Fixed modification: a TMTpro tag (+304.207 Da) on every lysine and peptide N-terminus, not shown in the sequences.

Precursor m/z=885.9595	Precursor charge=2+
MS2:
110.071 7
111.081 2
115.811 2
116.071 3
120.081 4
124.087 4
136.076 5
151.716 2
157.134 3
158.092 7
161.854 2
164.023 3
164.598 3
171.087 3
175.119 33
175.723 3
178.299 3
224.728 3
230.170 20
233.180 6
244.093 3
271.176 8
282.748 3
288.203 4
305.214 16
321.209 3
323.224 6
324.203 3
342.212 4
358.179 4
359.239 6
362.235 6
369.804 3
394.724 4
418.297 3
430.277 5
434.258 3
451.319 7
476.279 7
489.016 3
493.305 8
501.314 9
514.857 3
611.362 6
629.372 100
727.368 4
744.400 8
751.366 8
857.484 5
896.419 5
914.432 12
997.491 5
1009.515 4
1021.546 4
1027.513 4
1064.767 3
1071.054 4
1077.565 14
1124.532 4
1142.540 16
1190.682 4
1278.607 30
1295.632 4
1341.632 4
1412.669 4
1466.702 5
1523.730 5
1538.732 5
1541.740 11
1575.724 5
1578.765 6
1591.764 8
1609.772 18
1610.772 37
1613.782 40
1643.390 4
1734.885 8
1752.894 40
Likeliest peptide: GNW[Dioxidation]GYLDQAAALR (probable, 90%)
Formula: C72[13C]7H120N20[15N]2O24
Intensity explained: 50%
Protein's organism: Mus musculus
Observed mass: 1769.904 Da
Fragment matches:
- 175.12: y1
- 288.20: y2
- 359.24: y3
- 430.28: y4
- 501.31: y5
- 629.37: y6
- 744.40: y7
- 857.48: y8
- 1077.57: y10
- 1295.63: y11
- 362.24: b1
- 476.28: b2
- 751.37: b4
- 914.43: b5
- 1027.51: b6
- 1142.54: b7
- 1341.63: b9
- 1412.67: b10
- 158.09: y1-NH3
- 271.18: y2-NH3
- 342.21: y3-NH3
- 727.37: y7-NH3
- 1278.61: y11-NH3
- 896.42: b5-H2O
- 1009.52: b6-H2O
- 1124.53: b7-H2O
- 244.09: internal-DQ
- 136.08: immonium Y
- 305.21: tag ion

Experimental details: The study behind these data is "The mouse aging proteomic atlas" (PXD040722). Sample: Mus musculus. Experimental condition: strain: C57BL/6J; genotype: wild type; mixed in run: ages 6, 15, 24 and 30 months. The proteins were cleaved with trypsin. Instrument used: Orbitrap Fusion Lumos.